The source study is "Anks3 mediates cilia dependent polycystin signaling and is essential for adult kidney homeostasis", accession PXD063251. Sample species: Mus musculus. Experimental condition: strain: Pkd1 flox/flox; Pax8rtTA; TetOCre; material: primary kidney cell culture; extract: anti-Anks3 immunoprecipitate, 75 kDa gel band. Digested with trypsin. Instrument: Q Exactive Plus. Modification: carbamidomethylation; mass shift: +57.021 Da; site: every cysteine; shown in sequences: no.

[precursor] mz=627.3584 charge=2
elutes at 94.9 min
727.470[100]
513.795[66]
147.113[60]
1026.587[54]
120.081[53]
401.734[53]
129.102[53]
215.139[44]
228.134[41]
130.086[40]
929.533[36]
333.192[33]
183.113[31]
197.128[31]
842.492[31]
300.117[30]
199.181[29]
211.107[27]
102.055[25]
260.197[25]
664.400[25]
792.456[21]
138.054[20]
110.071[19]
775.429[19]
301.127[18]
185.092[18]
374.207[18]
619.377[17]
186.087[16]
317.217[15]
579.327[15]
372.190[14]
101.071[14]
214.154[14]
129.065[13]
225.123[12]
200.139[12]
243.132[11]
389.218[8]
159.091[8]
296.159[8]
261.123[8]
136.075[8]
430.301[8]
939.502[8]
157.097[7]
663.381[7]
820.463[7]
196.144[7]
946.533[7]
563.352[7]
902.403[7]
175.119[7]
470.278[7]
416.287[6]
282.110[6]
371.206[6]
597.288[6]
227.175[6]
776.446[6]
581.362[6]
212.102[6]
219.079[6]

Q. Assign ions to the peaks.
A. 147.11: y1 | 260.20: y2 | 317.22: y3 | 430.30: y4 | 727.47: y7 | 842.49: y8 | 929.53: y9 | 1026.59: y10 | 513.80: y10(2+) | 228.13: b2 | 129.10: y1-18 | 130.09: y1-17 | 211.11: b2-17 | 200.14: a2 | 282.11: PSD-18 internal | 300.12: PSD internal | 581.36: PSLIGL internal | 597.29: PSDPSL internal

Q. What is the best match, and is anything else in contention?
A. {"LNPSDPSLIGLK": 0.99}